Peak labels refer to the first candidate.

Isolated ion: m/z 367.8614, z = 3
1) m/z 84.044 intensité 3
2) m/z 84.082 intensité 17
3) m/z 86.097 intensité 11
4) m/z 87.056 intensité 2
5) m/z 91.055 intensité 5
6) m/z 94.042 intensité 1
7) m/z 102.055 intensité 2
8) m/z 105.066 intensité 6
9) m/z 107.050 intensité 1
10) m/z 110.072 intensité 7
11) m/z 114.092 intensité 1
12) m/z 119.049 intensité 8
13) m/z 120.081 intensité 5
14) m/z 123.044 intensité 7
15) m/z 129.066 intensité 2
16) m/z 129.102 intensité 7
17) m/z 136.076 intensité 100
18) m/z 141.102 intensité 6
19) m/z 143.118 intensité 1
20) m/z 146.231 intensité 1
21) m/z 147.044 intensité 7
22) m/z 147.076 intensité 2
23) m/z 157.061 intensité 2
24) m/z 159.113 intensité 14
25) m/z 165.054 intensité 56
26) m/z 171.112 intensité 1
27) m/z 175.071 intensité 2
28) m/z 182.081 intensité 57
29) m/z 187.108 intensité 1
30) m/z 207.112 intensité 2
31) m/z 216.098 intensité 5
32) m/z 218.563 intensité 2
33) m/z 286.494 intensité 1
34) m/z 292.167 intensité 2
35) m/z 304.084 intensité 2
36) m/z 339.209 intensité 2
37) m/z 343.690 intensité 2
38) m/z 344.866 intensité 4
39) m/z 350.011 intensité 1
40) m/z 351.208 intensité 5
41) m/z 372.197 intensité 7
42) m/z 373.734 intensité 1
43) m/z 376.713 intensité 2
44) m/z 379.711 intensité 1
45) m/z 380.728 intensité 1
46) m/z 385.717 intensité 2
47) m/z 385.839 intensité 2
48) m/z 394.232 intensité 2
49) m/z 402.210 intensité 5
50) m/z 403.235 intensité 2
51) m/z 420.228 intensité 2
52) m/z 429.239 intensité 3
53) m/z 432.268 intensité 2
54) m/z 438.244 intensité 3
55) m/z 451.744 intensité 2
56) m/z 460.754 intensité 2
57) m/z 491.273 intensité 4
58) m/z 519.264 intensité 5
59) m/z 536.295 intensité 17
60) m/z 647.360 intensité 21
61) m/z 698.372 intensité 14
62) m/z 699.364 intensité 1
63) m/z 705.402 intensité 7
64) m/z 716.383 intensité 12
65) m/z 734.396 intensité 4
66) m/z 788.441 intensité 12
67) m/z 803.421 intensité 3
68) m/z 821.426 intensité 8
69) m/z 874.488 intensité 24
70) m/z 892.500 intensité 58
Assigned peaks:
136.08  immonium Y
182.08  y1
647.36  b5
84.08  immonium K-NH3
716.38  b6-H2O
821.43  b7
372.20  b3
519.26  b4
216.10  b2
402.21  b7-H2O^2
120.08  immonium F
734.40  b6
491.27  a4
84.04  immonium Q-NH3
803.42  b7-H2O
451.74  b8-H2O^2
460.75  b8^2
Match: SQRFKSSVY
Estimated confidence: 99%
Mods: none; Formula: C49H76N14O15; Mass error: +0.8 ppm; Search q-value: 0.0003; Taxon: Homo sapiens; Measured neutral mass: 1100.562 Da

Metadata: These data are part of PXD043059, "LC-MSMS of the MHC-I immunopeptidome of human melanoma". In terms of species, the sample is from Homo sapiens. Sample conditions: extract: MHC class I immunoprecipitated peptides. There was no protease digestion in this experiment. The instrument used was orbitrap.